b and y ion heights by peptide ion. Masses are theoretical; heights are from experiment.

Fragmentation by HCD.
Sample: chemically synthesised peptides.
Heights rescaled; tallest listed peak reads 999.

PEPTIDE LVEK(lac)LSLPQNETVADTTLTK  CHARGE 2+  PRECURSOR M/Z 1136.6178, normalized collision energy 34
147.113 53 y1
213.160 206 b2
248.160 85 y2
342.202 114 b3
361.245 49 y3
462.292 61 y4
542.318 319 b4
563.340 220 y5
655.403 99 b5
678.367 144 y6
742.435 90 b6
749.404 321 y7
848.472 74 y8
855.519 30 b7
949.520 125 y9
1078.563 73 y10
1192.606 118 y11
1417.717 999 y13
1530.801 93 y14
1617.833 199 y15
1730.917 55 y16

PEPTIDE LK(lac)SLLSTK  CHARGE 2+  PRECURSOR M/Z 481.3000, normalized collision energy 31
147.113 193 y1
248.160 123 y2
257.665 6 b4(2+)
314.207 335 b2
335.193 247 y3
401.239 159 b3
408.247 16 b7(2+)
424.758 83 y7(2+)
448.277 135 y4
514.324 59 b4
561.361 119 y5
627.408 12 b5
648.393 999 y6
714.440 4 b6
815.487 6 b7
848.509 330 y7

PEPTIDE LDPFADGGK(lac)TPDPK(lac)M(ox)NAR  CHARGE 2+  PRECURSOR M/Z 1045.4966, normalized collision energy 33
175.119 122 y1
229.118 58 b2
246.156 53 y2
326.171 81 b3
360.199 82 y3
473.239 27 b4
507.234 87 y4
544.277 129 b5
659.304 30 b6
716.325 49 b7
773.346 37 b8
804.403 999 y6
919.430 45 y7
922.922 62 b16(2+)
931.441 94 y16(2+)
973.463 77 b9
1016.483 694 y8
1074.510 122 b10
1117.531 349 y9
1317.647 74 y10
1374.668 88 y11
1431.690 221 y12
1546.717 135 y13
1617.754 104 y14

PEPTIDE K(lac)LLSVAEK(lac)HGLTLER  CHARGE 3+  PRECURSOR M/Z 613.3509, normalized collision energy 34
175.119 999 y1
209.126 60 y3(2+)
314.207 209 b2
413.233 126 y7(2+)
417.246 46 y3
427.292 127 b3
518.293 64 y4
613.330 122 y10(2+)
688.399 317 y6
706.381 100 y12(2+)
762.923 81 y13(2+)
819.465 144 y14(2+)
825.458 330 y7
1025.574 85 y8
1225.654 89 y10

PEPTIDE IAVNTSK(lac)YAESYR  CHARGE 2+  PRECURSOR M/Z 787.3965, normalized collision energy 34
175.119 701 y1
185.128 983 b2
284.197 126 b3
338.182 243 y2
398.240 57 b4
425.214 373 y3
554.257 201 y4
625.294 489 y5
788.357 521 y6
988.473 536 y7
1075.505 984 y8
1176.553 625 y9
1290.596 999 y10
1389.664 378 y11
1460.702 128 y12

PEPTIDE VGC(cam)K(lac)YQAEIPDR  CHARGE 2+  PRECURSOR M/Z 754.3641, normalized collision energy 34
157.097 40 b2
175.119 558 y1
290.146 46 y2
387.199 956 y3
500.283 420 y4
629.325 227 y5
700.362 482 y6
704.830 26 y11(2+)
828.421 578 y7
991.484 999 y8
1191.600 341 y9
1408.653 54 y11

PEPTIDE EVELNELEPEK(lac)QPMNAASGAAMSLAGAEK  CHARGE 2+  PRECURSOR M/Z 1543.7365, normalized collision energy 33
347.193 121 y3
358.161 312 b3
404.214 312 y4
471.245 107 b4
475.251 261 y5
585.288 122 b5
588.335 177 y6
675.367 256 y7
714.330 231 b6
806.408 142 y8
827.415 115 b7
877.445 219 y9
1005.503 235 y11
1092.535 480 y12
1163.573 227 y13
1234.610 265 y14
1348.653 151 y15
1576.746 999 y17

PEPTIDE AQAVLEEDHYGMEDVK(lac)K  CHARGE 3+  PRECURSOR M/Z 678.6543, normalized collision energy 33
136.074 126 immonium Y
147.113 264 y1
200.103 999 b2
271.140 504 b3
281.166 17 y4(2+)
347.229 569 y2
370.208 48 b4
446.297 185 y3
561.324 91 y4
589.779 88 y9(2+)
647.293 33 y10(2+)
690.367 61 y5
711.814 59 y11(2+)
776.335 156 y12(2+)
821.407 61 y6
832.877 382 y13(2+)
878.429 336 y7
882.411 142 y14(2+)
917.930 290 y15(2+)
1041.492 324 y8
1178.551 150 y9
1293.578 93 y10
1422.621 68 y11
1551.663 83 y12

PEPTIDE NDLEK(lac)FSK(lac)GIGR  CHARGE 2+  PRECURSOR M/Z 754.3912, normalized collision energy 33
175.119 98 y1
230.077 551 b2
232.140 338 y2
343.161 450 b3
345.224 73 y3
402.246 401 y4
418.735 9 y7(2+)
472.204 110 b4
518.793 34 y8(2+)
602.362 180 y5
672.320 49 b5
689.394 701 y6
836.462 999 y7
1036.579 729 y8
1163.558 7 b9
1165.621 622 y9
1278.705 154 y10
1393.732 12 y11

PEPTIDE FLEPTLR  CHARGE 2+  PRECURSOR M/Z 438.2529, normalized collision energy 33
175.119 999 y1
261.160 84 b2
288.203 122 y2
389.251 49 y3
390.202 28 b3
486.303 400 y4
615.346 115 y5
728.430 29 y6